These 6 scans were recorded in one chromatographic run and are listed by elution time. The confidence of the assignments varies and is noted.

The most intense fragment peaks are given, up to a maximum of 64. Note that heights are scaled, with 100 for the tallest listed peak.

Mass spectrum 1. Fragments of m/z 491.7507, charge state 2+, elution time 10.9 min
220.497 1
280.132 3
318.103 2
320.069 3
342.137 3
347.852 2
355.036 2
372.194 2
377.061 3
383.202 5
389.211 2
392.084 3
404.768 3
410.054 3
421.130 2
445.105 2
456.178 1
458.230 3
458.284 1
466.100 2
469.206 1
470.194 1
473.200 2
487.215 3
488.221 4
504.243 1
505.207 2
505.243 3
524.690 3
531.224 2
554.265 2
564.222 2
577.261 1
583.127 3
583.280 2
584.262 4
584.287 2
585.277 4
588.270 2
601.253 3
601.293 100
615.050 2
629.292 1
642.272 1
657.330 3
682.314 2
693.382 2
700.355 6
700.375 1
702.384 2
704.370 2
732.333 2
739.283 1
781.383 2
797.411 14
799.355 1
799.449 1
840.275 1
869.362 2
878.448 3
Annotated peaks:
y3 +NQK 389.21
y4 +N(deam) 504.24
y5 +P 601.29
y6 +V 700.36
y7 +P 797.41
y3-17 372.19
y4-17 487.22
y5-17 584.26
b6-17 577.26
ID: NAPVPN(deam)NQK [fairly confident, 85%]; alternatively NAPVPNNQ(deam)K [doubtful, 10%]
Positional isomers that this scan does not fully resolve.
Precursor error: -1.1 ppm

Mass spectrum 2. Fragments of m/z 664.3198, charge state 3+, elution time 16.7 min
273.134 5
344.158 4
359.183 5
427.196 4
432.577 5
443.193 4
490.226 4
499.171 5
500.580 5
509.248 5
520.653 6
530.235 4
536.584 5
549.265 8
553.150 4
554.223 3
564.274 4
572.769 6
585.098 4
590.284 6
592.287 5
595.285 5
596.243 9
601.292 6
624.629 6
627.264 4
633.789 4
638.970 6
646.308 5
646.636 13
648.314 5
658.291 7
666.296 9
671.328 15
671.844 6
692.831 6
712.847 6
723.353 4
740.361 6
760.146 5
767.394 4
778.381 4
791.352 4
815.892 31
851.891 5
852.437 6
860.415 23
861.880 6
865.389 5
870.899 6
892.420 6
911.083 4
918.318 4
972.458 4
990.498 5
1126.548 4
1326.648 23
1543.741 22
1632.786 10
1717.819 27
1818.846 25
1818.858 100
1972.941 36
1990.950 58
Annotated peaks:
y7 852.44
y9 +HH 1126.55
y11^2 +SQ 671.33
y13 +TT 1543.74
y14^2 +S 815.89
y15 +S 1717.82
y16 +T 1818.86
b9 865.39
b16^2 851.89
y8-17 972.46
y12-18^2 712.85
ID: TATSSTTSQHHIMGVYNR [leaning, 70%]; alternatively none of these [doubtful, 30%]

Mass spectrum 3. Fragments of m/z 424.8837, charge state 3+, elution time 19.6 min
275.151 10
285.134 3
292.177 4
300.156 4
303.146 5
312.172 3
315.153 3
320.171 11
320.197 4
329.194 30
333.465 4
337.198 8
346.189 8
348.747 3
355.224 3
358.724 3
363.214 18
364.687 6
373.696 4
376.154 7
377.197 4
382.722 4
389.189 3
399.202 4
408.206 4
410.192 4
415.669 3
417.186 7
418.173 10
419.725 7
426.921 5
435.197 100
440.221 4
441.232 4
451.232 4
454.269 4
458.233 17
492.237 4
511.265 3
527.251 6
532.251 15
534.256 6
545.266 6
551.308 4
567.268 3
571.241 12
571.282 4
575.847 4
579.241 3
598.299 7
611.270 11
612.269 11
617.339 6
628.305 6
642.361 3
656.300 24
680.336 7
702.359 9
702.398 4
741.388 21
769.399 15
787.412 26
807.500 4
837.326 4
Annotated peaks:
y3 +GPR 329.19
y4 +E 458.23
y5 +S 545.27
y6 +T(-h2o) 628.31
y7 +L 741.39
y8^2 +P 419.73
b2 +RY 320.17
b3 +D 435.20
b4 +P 532.25
b6^2 +LT(-h2o) 364.69
b7^2 +S 408.21
y3-17 312.17
y4-18 440.22
y5-18 527.25
y6-17 611.27
b2-17 303.15
b3-18 417.19
b3-17 418.17
b7-18^2 399.20
b9-18^2 492.24
a2 292.18
ID: RYDPLT(-h2o)SEGPR [leaning, 75%]; alternatively RYDPLTS(-h2o)EGPR [doubtful, 15%]
Positional isomers that this scan does not fully resolve.

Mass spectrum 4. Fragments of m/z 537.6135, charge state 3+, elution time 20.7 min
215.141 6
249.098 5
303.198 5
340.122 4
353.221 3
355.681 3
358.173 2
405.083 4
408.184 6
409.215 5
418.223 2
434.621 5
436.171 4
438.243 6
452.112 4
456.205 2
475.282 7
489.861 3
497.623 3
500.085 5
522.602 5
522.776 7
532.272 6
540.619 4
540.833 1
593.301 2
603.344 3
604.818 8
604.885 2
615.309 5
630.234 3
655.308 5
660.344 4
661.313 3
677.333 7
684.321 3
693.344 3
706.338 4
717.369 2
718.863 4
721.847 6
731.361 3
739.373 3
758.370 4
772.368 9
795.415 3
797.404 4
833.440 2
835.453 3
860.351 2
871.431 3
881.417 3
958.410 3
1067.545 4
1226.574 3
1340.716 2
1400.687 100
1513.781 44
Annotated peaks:
y4 532.27
y5 +E 661.31
y6^2 +R 409.22
y8^2 +LN 522.78
y10^2 +GQ 615.31
y12 +GN 1400.69
y13 +I 1513.78
b13^2 718.86
ID: PIGNGQLNREELDR [confident, 99%]
Precursor error: +0.9 ppm

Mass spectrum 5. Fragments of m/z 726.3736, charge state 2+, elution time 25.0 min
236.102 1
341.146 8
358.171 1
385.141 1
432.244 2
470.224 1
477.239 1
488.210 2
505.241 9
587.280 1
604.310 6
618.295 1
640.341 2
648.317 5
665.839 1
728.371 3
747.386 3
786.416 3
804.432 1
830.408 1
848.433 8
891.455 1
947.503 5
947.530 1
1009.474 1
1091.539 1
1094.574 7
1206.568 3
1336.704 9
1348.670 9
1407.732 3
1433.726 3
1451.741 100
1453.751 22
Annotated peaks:
y4 432.24
y6 +SE 648.32
y7 +V 747.39
y8 +T 848.43
y9 +V 947.50
y10 +F 1094.57
y11^2 +K(cam) 640.34
y12 +G 1336.70
b3 +DGK(cam) 358.17
b4 +F 505.24
b5 +V 604.31
b7 +TV 804.43
b8 +S 891.46
b10 +EA 1091.54
b11 +D 1206.57
b3-17 341.15
b4-17 488.21
b5-17 587.28
b7-18 786.42
parent 1451.74
ID: DGK(cam)FVTVSEADVK [leaning, 70%]; alternatively none of these [doubtful, 30%]

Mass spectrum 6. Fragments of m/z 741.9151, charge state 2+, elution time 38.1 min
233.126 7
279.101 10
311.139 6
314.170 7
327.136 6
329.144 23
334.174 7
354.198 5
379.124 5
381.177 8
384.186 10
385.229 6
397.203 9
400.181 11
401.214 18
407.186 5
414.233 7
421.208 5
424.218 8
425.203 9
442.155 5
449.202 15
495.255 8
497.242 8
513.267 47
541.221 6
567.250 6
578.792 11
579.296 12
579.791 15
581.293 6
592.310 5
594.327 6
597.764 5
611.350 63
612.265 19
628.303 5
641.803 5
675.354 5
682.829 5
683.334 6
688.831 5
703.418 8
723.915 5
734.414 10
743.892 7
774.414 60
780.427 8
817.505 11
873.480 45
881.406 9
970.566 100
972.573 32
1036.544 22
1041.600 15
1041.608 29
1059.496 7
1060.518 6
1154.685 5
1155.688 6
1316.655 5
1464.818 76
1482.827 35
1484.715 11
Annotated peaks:
y7 703.42
y10 +PGL 970.57
y11 +A 1041.61
y12 +I 1154.69
b3 +QAE 329.14
b5 +IA 513.27
b8 +PGL 780.43
b3-18 311.14
b4-18 424.22
b4-17 425.20
b5-18 495.26
b6-18 592.31
parent 1482.83
int. AEI 314.17
y12 isotope 1155.69
ID: QAEIAPGLTVTGGLR [leaning, 75%]; alternatively none of these [doubtful, 25%]

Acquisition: The sample comes from Caulobacter vibrioides NA1000. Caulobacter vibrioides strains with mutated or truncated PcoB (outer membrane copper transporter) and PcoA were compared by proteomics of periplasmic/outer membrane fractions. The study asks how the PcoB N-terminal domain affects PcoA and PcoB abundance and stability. The sample: strain: NA1000; medium: PYE. Digested with trypsin. Source instrument: timsTOF Pro.